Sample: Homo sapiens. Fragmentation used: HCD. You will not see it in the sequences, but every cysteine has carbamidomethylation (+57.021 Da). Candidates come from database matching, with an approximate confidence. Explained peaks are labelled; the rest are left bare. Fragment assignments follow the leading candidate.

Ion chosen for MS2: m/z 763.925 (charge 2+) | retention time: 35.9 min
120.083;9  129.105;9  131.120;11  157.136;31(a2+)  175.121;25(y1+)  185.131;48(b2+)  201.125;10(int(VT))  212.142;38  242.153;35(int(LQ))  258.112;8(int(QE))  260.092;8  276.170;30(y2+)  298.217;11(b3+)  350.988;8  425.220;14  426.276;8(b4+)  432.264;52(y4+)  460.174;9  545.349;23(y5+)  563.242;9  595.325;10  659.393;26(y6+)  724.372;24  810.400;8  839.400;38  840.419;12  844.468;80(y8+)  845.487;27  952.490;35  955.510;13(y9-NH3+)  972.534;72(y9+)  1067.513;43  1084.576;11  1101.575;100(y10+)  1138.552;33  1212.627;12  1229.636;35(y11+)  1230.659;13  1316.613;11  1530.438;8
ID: ALLQEQGQNLGVTR
Confidence: 0.99
Competing matches: none close
Monoisotopic mass: 1525.8213 Da | Explained intensity: 60% | Cleavages seen: 10 of 13 | Order not shown by the fragments: A1-L2, G7-Q8, G11-V12